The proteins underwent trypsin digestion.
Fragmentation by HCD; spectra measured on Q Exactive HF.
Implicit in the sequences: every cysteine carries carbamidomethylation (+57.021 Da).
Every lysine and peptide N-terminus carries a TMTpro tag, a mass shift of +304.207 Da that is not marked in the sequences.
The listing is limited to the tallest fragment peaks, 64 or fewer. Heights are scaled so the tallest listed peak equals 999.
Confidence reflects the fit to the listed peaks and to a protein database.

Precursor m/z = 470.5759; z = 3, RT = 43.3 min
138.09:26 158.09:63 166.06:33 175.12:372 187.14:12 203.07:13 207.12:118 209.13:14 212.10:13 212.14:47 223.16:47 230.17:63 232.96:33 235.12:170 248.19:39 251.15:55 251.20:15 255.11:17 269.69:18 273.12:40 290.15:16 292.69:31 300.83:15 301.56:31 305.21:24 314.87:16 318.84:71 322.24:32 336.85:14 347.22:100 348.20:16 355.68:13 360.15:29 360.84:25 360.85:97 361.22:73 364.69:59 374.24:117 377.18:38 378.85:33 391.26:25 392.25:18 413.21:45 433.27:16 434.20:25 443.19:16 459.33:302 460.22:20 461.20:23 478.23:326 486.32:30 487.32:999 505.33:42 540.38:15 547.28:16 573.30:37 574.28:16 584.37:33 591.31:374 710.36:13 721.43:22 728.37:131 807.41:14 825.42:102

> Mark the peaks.
175.12  y1
290.15  y2
377.18  y3
478.23  y4
591.31  y5
728.37  y6
364.69  y6^2
825.42  y7
413.21  y7^2
158.09  y1-17
273.12  y2-17
360.15  y3-17
460.22  y4-18
461.20  y4-17
573.30  y5-18
574.28  y5-17
710.36  y6-18
355.68  y6-18^2
807.41  y7-18
487.32  b2-98
584.37  b3-98
721.43  b4-98
361.22  b4-98^2
203.07  internal-SD
207.12  internal-PH-28
223.16  internal-HI-28
235.12  internal-PH
251.15  internal-HI
348.20  internal-IPH
305.21  tag ion

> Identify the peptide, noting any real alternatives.
S[Phospho]IPHITSDR
Assignment confidence: high

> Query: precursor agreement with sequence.
The m/z calculates to 470.5752, so the error is +1.6 ppm.